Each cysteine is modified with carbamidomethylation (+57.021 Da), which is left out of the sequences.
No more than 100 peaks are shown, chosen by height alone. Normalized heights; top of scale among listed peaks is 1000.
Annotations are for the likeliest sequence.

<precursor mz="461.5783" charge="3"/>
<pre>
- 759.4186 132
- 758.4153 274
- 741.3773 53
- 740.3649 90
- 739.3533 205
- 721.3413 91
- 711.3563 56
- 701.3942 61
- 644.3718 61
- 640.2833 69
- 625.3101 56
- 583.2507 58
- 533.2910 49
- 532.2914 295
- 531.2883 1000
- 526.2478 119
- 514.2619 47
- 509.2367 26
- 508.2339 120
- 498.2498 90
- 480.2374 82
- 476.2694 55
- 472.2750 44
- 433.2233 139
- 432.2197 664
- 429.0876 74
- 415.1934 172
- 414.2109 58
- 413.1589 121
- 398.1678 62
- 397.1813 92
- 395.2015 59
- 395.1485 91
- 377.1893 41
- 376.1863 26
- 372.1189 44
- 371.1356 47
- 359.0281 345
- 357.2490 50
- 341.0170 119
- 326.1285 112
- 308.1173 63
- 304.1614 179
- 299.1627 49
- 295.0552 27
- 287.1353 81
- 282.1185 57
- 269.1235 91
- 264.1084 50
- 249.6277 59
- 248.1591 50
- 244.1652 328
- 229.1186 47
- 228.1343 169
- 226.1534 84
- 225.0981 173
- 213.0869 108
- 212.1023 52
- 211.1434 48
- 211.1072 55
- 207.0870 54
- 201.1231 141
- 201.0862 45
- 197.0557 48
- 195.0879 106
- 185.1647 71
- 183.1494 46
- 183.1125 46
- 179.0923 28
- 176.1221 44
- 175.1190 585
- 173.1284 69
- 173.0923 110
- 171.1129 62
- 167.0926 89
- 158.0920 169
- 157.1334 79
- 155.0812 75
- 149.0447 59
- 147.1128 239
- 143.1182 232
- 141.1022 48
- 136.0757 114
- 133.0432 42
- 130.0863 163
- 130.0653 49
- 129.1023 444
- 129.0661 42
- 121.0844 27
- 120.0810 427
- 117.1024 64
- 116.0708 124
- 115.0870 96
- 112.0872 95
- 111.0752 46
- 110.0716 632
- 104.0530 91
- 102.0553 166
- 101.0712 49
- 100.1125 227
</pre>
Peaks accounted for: y1 +R at 175.1190, y2 +E at 304.1614, y3 +Q at 432.2197, y4 +V at 531.2883, y5 +I at 644.3718, y6 +G at 701.3942, y7 +G at 758.4153, b3 +MGH at 326.1285, b4 +S at 413.1589, b4²⁺ at 207.0870, b5 +L at 526.2478, b6 +V at 625.3101, b8 +GG at 739.3533, y1-NH3 at 158.0920, y2-NH3 at 287.1353, y3-H2O at 414.2109, y3-NH3 at 415.1934, y4-NH3 at 514.2619, b3-H2O at 308.1173, b4-H2O at 395.1485, b5-H2O at 508.2339, b8-H2O at 721.3413, a5 at 498.2498, a8 at 711.3563, internal GI-CO at 143.1182, internal GH-CO at 167.0926, internal GI at 171.1129, internal SL-CO at 173.1284, internal SL-H2O at 183.1125, internal GH at 195.0879, internal SL at 201.1231, internal HS at 225.0981, internal VQ at 228.1343, internal GHS-H2O at 264.1084, internal GHS at 282.1185, internal GHSL at 395.2015, immonium Q at 101.0712, immonium E at 102.0553, immonium M at 104.0530, immonium H at 110.0716, immonium R-NH3 at 112.0872, immonium H iso1 at 111.0752, y1 iso1 at 176.1221, y3 iso1 at 433.2233, b5-H2O iso1 at 509.2367, y4 iso1 at 532.2914, y4 iso2 at 533.2910, y7 iso1 at 759.4186
Possible peptides: {"MGHSLVGGIVQER": "99%"}
Modified residues: none; Molecular formula: C58H99N19O18S; Calculated monoisotopic mass: 1381.7136 Da; Intensity explained: 60%; Bond coverage: 10 of 12; Precursor neutral mass: 1381.713 Da; Residues the ladder does not order: M1-H3

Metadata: The biological material was derived from Homo sapiens. Conditions of this sample: strain: human umbilical vein endothelial cells (HUVEC); material: cell culture supernatant; extract: secreted proteins; treatment: untreated control; method: data-dependent LC-MS/MS, Q Exactive, label-free. enzyme=trypsin. Fragmentation used: HCD.